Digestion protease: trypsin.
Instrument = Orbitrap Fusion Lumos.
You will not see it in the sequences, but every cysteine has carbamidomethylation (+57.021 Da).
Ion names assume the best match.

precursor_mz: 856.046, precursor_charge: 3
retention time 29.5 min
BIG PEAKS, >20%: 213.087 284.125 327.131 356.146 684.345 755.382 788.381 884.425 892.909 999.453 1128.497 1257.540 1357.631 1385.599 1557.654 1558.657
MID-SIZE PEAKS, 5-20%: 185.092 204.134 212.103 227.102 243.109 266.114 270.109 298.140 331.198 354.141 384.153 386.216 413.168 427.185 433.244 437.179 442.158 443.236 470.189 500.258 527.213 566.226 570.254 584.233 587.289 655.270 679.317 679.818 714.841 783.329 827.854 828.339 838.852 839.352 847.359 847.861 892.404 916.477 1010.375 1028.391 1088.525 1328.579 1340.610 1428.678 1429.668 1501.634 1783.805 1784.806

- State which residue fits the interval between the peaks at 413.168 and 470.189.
  Gap of 57.021 observed, consistent with residue mass 57.021 for glycine (G).

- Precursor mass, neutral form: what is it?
  2565.116 Da, obtained as 3 × (m/z − 1.00728).

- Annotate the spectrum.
  204.134 = y2 | 433.244 = y4 | 788.381 = y7 | 916.477 = y8 | 1088.525 = y10 | 1357.631 = y13 | 679.317 = y13++ | 714.841 = y14++ | 1783.805 = y17 | 892.404 = y17++ | 213.087 = b2 | 284.125 = b3 | 413.168 = b4 | 470.189 = b5 | 527.213 = b6 | 584.233 = b7 | 655.270 = b8 | 783.329 = b9 | 1340.610 = y13-NH3 | 266.114 = b3-H2O | 566.226 = b7-H2O | 185.092 = a2 | 243.109 = internal-GGGA | 270.109 = internal-PGD | 298.140 = internal-PAE | 327.131 = internal-PGDG | 356.146 = internal-PEE | 427.185 = internal-PEEA | 442.158 = internal-PGDGD | 570.254 = internal-PGDGDK | 679.818 = y13++ M+1 | 892.909 = y17++ M+1 | 1784.806 = y17 M+1

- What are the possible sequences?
  DPAEGGGAQPEEAPGDGDKPEETQGK
How sure: 99%

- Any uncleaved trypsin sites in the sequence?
  Zero missed sites.

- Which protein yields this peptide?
  Neutral alpha-glucosidase AB (GANAB, A0A6J2BQB5), residues 710 to 735.

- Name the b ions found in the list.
  b2, b3, b4, b5, b6, b7, b8 and b9.

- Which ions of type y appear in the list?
  y2, y4, y7, y8, y10, y13, y14 and y17.